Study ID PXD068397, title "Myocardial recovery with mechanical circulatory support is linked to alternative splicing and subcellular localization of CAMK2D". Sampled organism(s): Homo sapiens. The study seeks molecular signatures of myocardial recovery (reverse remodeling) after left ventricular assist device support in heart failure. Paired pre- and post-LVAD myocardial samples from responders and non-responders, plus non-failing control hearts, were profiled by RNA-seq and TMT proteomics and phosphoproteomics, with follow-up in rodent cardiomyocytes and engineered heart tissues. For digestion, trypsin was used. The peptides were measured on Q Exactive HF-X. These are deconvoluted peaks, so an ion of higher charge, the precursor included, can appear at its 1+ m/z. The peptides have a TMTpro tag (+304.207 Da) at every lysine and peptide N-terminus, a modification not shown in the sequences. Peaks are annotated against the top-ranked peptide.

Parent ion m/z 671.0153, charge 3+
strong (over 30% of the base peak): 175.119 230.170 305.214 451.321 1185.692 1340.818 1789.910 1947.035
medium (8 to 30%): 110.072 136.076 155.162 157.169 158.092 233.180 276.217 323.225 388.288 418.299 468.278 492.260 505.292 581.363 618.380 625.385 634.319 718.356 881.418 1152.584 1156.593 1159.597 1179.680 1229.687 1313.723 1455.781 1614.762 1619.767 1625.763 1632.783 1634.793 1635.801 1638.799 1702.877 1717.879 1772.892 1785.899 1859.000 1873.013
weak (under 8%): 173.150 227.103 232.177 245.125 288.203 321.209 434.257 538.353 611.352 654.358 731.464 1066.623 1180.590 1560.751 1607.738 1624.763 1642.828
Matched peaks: y(1) = 175.119 | y(4) = 492.260 | y(6) = 718.356 | y(7) = 881.418 | y(8) = 1313.723 | y(1)-NH3 = 158.092 | y(2)-NH3 = 245.125 | b(3)-CH4SO = 634.319 | b(4)-CH4SO = 1066.623 | b(5)-CH4SO = 1229.687 | b(7)-CH4SO = 1455.781 | imm. Y = 136.076 | tag ion = 305.214
Leading candidate: M[+15.9949]MDKYPEMVSR (low); alternatively MM[+15.9949]DKYPEMVSR (low)
Taxon: Homo sapiens